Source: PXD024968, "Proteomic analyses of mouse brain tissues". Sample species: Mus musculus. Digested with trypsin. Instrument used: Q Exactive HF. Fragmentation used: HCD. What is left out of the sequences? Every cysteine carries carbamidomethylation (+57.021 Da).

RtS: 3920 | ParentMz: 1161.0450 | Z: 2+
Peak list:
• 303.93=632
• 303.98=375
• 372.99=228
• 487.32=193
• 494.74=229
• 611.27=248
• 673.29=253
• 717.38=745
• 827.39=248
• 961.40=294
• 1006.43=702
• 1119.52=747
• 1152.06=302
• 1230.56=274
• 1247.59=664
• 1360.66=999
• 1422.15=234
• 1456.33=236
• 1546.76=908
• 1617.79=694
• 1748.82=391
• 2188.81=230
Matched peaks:
717.38	y6
1006.43	y8 +CE
1119.52	y9 +I
1247.59	y10 +Q
1360.66	y11 +L
1546.76	y12 +W
1617.79	y13 +A
1748.82	y14 +M
961.40	b9
1230.56	y10-NH3
1152.06	precursor-H2O++
Rank 1: IGGSEEMAWLQICEPTEKDK, probability 0.90
Error: +1.7 ppm
Matched intensity: 68%
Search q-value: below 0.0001
Protein: Myomesin 2 (Myom2, Q14BI5)